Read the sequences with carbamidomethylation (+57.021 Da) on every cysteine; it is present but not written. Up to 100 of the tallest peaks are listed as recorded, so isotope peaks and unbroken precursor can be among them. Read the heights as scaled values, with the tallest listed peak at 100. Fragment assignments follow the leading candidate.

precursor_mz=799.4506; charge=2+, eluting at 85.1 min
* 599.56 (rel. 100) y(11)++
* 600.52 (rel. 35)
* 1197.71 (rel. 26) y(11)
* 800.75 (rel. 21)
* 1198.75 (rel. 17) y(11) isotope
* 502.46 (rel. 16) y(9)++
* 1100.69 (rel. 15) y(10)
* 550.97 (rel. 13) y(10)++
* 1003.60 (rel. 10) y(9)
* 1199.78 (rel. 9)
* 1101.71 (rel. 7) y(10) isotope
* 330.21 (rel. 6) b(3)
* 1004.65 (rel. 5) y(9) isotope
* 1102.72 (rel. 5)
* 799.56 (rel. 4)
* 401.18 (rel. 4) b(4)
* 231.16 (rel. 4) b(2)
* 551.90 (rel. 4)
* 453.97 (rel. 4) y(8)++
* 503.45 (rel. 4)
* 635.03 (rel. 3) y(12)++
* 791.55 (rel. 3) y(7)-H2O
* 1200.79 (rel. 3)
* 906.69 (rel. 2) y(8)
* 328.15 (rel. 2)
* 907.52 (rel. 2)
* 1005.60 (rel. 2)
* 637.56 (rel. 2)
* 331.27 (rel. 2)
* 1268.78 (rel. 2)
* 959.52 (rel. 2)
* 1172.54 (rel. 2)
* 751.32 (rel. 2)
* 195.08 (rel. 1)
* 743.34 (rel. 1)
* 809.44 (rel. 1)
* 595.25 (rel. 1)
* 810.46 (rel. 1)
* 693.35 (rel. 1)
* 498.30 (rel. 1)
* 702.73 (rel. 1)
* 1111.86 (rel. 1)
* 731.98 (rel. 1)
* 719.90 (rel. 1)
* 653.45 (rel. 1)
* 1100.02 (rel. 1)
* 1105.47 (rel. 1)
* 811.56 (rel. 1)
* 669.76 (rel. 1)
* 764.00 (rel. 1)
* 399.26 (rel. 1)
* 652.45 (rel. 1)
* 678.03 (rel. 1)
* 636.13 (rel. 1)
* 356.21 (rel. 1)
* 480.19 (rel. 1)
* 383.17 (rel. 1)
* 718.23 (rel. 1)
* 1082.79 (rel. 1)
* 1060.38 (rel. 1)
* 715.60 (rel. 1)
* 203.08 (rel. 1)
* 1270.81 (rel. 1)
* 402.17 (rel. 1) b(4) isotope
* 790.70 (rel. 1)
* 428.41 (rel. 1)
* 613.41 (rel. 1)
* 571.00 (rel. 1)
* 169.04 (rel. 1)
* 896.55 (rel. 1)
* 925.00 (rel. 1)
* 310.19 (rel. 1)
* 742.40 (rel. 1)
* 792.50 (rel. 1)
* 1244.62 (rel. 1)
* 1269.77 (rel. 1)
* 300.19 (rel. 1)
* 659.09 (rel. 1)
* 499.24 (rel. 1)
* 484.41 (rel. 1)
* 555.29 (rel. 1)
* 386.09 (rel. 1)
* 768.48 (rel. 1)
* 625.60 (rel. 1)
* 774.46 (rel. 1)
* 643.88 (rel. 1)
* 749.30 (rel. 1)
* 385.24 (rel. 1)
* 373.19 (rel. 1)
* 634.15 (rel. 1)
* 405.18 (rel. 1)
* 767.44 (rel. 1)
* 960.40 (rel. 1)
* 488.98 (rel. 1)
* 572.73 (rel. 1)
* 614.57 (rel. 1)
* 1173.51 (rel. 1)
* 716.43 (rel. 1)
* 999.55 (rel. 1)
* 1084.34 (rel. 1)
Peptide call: TEVAPPPPPVEVPIR (99%)
Error: -0.6 ppm
Share of listed intensity explained: 59%
Backbone bonds with an ion: 6 of 14
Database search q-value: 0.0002
Protein match: Chromodomain-helicase-DNA-binding protein 4 (CHD4, Q14839)
Location: 244-258
Cleavage: one end was not made by the enzyme
Stretches of unproven order: T1-E2, P8-R15

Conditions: Species of origin: Homo sapiens. enzyme=trypsin. The instrument was Orbitrap Fusion, and the fragmentation method was CID. Fragment tolerance: 0.5 m/z.